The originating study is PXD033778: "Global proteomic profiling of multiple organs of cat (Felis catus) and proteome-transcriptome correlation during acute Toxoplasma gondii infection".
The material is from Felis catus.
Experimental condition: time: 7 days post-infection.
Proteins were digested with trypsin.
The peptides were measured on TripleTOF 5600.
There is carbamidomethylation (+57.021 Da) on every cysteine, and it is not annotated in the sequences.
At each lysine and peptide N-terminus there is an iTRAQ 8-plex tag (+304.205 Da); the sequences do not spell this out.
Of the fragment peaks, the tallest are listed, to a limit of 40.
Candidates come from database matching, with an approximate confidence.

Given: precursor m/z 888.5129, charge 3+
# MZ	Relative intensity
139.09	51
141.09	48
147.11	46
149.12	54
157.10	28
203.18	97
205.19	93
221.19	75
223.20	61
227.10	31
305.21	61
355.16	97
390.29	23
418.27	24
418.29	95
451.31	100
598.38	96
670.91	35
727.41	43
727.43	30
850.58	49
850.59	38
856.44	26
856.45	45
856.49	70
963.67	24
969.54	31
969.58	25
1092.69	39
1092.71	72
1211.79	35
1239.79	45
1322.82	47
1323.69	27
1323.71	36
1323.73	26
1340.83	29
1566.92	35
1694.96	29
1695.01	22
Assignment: IKIEFTPEQIEEFK - 0.99
PTMs: only the fixed ones | Chemical formula: C103[13C]21H199N26[15N]3O34 | Error: -6.8 ppm | Backbone bonds with an ion: 12 of 13 | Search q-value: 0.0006 | Source protein: Myosin light chain 3 (MYL3, A0ABI8AJM9) | Species: Felis catus | Measured neutral mass: 2662.517 Da | Order not shown by the fragments: P7-E8
Identified fragments: 227.10 internal PE; 390.29 a_1; 418.29 b_1; 451.31 y_1; 598.38 y_2; 670.91 b_6++; 727.43 y_3; 850.59 b_2; 856.49 y_4; 963.67 b_3; 969.54 y_5; 1092.71 b_4; 1211.79 a_5; 1239.79 b_5; 1322.82 b_6-H2O; 1323.71 y_8; 1340.83 b_6; 1566.92 b_8; 1695.01 b_9